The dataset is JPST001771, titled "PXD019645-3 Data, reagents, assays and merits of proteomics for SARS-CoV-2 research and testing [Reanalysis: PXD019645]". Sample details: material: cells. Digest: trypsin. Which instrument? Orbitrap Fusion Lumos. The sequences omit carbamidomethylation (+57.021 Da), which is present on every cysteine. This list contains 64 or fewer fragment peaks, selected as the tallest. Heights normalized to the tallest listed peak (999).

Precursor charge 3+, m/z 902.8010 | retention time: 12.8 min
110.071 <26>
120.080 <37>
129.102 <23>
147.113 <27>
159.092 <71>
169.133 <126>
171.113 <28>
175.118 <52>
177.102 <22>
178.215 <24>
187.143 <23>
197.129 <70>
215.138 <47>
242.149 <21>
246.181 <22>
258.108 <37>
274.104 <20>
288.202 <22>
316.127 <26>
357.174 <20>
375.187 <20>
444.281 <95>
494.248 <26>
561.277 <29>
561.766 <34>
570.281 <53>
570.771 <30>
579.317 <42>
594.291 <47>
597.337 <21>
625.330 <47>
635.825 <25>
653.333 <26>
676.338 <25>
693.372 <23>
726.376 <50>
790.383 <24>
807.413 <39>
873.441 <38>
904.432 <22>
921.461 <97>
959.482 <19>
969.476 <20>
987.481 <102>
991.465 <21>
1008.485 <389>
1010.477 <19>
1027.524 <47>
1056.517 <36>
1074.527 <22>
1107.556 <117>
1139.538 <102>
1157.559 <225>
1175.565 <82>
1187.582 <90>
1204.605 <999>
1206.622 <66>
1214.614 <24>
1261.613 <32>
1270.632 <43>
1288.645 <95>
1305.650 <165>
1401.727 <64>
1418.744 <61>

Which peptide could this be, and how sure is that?
SSTVLHTFNSTILTPVSNNNSGFLR [high]

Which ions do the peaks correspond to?
immonium H at 110.071; immonium F at 120.080; int(PV-CO) at 169.133; y_1+ at 175.118; int(TI-CO) at 187.143; int(PV) at 197.129; int(TI) at 215.138; b_3-H2O+ at 258.108; y_2+ at 288.202; int(SNN) at 316.127; b_4-H2O+ at 357.174; b_4+ at 375.187; b_9++ at 494.248; y_5+ at 579.317; y_11-NH3++ at 594.291; a_6+ at 597.337; b_6+ at 625.330; b_12-H2O++ at 635.825; y_12++ at 653.333; y_6-NH3+ at 676.338; y_6+ at 693.372; b_7+ at 726.376; y_7-NH3+ at 790.383; y_7+ at 807.413; b_8+ at 873.441; y_8-NH3+ at 904.432; y_8+ at 921.461; b_9-H2O+ at 969.476; b_9+ at 987.481; y_9-NH3+ at 991.465; y_9+ at 1008.485; b_10-H2O+ at 1056.517; b_10+ at 1074.527; y_10+ at 1107.556; b_11-H2O+ at 1157.559; b_11+ at 1175.565; y_11-NH3+ at 1187.582; y_11+ at 1204.605; b_12-H2O+ at 1270.632; b_12+ at 1288.645; y_12+ at 1305.650; b_13+ at 1401.727; y_13+ at 1418.744

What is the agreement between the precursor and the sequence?
From the calculated m/z, 902.7997, an error of +1.4 ppm follows.

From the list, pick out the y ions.
y1, y2, y5, y6, y7, y8, y9, y10, y11, y12 and y13.

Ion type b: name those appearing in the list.
b4, b6, b7, b8, b9, b10, b11, b12 and b13.